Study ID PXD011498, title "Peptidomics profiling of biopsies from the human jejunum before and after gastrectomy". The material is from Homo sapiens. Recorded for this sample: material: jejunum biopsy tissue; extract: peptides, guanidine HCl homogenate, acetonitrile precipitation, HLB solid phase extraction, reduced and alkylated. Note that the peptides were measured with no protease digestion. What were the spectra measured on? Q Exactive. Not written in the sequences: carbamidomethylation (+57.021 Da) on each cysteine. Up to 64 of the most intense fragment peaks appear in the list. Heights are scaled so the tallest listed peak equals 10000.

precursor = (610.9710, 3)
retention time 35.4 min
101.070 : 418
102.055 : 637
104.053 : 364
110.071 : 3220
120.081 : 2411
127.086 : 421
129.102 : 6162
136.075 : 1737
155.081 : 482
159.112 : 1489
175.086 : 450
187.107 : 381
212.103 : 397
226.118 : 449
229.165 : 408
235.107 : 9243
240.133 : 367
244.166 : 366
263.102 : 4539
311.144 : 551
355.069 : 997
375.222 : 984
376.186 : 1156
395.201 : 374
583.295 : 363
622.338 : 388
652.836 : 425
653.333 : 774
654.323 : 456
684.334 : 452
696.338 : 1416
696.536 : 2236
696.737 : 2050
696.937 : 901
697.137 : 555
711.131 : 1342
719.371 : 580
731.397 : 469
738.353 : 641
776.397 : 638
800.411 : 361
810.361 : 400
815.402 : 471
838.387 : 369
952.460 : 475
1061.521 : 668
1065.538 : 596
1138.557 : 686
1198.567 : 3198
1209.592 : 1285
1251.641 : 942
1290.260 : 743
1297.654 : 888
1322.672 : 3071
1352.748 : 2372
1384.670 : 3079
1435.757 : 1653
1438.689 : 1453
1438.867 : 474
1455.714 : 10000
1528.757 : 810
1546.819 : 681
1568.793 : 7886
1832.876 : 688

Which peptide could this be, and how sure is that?
DFLASVHNTDNNKKLD (confidence 99%)

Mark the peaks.
- y3, 375.222
- y6, 731.397
- y9, 1061.521
- y10, 1198.567
- y11, 1297.654
- y12, 1384.670
- y13, 1455.714
- y14, 1568.793
- b2, 263.102
- b3, 376.186
- y12-NH3 2+, 684.334
- y13-H2O 2+, 719.371
- y14-NH3 2+, 776.397
- b13-H2O, 1438.689
- a2, 235.107
- internal-SV-CO, 159.112
- internal-SV, 187.107
- internal-ASVH, 395.201
- imm H, 110.071
- imm F, 120.081

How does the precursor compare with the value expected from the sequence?
The error is +0.2 ppm, given a calculated m/z of 610.9709.

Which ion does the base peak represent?
The identity of the m/z 1455.714 peak is y13: the last 13 residues (ASVHNTDNNKKLD), charge 1+.

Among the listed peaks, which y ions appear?
y3, y6, y9, y10, y11, y12, y13 and y14.